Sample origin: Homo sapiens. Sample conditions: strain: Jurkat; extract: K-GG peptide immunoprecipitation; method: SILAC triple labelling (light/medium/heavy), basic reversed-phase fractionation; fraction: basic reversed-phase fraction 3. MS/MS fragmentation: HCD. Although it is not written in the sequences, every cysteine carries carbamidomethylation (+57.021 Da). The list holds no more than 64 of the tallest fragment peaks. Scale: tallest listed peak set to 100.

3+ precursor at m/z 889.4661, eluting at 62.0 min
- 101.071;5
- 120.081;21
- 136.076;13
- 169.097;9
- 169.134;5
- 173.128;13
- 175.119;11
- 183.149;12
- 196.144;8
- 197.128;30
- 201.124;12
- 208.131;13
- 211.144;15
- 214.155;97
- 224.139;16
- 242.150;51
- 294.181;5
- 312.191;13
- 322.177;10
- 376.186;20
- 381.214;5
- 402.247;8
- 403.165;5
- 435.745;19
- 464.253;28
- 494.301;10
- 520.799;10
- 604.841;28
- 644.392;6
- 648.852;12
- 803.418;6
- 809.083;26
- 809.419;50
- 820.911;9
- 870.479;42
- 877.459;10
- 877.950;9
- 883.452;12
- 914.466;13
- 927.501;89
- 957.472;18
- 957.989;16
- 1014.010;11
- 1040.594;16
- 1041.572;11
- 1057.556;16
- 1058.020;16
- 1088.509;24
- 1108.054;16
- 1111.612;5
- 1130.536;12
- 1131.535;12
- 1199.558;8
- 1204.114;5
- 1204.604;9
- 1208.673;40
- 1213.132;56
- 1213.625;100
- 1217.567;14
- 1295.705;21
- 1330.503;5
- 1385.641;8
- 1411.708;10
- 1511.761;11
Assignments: y5 at 644.39, y7 +PE at 870.48, y7 2+ at 435.75, y8 +G at 927.50, y8 2+ at 464.25, y9 +L at 1040.59, y9 2+ at 520.80, y10 +A at 1111.61, y11 +P at 1208.67, y11 2+ at 604.84, y12 +S at 1295.71, y15 2+ +ETD at 820.91, y16 2+ +L at 877.46, y17 2+ +C at 957.47, y18 2+ +I at 1014.01, y20 2+ +TS at 1108.05, y22 2+ +PL at 1213.13, y22 3+ at 809.08, b2 +QL at 242.15, y22-H2O 2+ at 1204.11, y22-NH3 2+ at 1204.60, b2-H2O at 224.14, b3-NH3 at 322.18, a1 at 101.07, a2 at 214.16, prec-H2O 3+ at 883.45, internal-PA at 169.10, internal-SI-CO at 173.13, internal-LP-CO at 183.15, internal-SI at 201.12, internal-LP at 211.14, internal-PLT-H2O at 294.18, internal-PLT at 312.19, internal-CLE at 403.17, y22 3+ M+1 at 809.42, y22 2+ M+1 at 1213.63
Proposed sequence: QLPLTSICLETDSPALGPEKQVRN (99%)
Mods: only the fixed ones
Molecular formula: C114H192N32O39S
Calculated mass: 2665.3745 Da
Precursor mass error: +0.7 ppm
Matched intensity: 72%
From protein: Deoxyribonuclease TATDN3 (TATDN3, Q17R31)
Taxon: Homo sapiens
Neutral mass: 2665.376 Da
Order taken from the database: Q1-L2, P3-L4, T5-S6, E10-D12, P18-E19, K20-N24